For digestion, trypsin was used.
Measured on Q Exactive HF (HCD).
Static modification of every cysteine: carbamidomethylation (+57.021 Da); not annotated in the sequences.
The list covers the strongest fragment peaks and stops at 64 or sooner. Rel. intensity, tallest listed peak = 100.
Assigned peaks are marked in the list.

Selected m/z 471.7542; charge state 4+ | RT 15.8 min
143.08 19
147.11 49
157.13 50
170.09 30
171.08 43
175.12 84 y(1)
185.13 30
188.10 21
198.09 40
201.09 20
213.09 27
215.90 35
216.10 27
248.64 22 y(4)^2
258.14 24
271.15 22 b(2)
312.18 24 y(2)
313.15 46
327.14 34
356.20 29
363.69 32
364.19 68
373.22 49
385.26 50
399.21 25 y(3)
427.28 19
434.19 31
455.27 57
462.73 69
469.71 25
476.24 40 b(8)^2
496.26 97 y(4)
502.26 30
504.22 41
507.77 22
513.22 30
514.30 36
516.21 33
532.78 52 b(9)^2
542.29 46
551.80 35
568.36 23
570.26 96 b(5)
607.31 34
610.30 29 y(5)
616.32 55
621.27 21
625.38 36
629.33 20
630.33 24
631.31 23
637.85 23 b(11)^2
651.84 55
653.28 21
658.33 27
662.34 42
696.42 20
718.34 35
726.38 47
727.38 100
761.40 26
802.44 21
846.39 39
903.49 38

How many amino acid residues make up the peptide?
16 residues long.

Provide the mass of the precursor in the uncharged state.
Evaluating 4 × (m/z − 1.00728) gives 1882.988 Da.

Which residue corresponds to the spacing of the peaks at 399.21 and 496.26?
The distance between the peaks is 97.05, which fits the residue mass of proline (P), 97.05.

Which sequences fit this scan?
RNPSDPQRIPINPSHR (99%)
Probably co-isolated: QSPDEPLR (2+), giving 216.10 (b(2)) | 385.26 (y(3)) | 514.30 (y(4)) | 629.33 (y(5)) | 726.38 (y(6))